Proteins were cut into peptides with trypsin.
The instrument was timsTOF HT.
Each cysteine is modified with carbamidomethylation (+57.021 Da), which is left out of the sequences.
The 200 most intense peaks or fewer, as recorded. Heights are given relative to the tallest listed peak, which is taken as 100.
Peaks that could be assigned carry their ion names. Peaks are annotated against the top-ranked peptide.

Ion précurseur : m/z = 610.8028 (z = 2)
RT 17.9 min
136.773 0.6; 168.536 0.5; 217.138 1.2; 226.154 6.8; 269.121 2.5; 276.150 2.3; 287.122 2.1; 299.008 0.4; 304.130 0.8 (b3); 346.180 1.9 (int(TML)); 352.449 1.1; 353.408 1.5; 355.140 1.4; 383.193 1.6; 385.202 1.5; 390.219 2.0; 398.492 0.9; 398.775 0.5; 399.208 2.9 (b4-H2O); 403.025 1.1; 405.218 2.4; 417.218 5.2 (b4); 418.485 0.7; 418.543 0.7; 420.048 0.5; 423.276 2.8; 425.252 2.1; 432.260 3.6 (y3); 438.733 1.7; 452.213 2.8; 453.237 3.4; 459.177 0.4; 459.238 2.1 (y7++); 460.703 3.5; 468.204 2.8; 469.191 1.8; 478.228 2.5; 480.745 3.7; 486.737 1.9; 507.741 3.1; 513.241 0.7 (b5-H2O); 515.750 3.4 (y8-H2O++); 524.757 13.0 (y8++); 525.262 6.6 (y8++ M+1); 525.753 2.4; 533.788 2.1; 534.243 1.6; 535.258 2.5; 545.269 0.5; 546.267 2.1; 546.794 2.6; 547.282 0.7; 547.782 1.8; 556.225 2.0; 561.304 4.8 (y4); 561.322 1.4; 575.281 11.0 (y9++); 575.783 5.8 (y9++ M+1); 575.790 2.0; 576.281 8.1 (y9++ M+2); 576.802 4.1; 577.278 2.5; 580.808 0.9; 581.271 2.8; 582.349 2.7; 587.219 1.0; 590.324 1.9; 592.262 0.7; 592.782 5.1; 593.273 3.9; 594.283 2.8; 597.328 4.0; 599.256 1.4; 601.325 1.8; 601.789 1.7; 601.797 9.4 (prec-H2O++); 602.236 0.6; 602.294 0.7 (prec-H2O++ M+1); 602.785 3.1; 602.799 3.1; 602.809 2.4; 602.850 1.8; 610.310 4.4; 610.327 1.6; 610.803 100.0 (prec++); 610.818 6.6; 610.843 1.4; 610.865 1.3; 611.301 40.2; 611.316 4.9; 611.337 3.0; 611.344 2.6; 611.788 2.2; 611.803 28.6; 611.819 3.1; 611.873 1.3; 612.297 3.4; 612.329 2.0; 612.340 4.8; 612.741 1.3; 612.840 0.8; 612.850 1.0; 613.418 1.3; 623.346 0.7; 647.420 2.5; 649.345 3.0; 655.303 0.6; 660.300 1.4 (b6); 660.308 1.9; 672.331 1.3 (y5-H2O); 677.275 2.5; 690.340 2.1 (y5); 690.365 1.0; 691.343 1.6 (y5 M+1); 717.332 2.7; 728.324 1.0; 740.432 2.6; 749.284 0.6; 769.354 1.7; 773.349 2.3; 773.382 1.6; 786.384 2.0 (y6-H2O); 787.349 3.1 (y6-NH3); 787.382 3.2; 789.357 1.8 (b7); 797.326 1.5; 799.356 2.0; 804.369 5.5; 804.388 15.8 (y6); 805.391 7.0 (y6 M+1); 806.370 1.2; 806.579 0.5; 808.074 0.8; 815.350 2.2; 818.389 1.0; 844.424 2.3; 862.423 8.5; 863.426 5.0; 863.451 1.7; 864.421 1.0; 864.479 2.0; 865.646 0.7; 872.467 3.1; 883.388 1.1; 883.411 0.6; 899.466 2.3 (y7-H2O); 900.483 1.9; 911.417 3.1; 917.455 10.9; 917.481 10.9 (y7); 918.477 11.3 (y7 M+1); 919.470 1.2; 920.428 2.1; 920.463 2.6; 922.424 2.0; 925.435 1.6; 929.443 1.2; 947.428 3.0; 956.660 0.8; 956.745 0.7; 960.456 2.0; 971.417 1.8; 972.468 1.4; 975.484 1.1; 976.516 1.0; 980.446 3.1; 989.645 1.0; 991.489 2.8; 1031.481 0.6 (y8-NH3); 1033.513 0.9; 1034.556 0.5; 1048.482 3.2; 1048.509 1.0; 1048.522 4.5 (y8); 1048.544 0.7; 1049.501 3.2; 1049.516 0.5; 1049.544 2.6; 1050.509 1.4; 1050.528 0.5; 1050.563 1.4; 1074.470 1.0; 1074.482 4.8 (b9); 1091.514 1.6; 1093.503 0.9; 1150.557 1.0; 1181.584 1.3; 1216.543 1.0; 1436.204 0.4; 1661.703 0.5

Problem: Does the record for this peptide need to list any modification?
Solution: None to report.

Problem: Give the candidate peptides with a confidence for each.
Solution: ATMLNEEREK (99%)

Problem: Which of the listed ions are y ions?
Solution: y3, y4, y5, y6, y7, y8 and y9.

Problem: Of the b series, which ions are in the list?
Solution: b3, b4, b6, b7 and b9.

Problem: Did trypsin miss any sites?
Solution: 1 missed, following R8.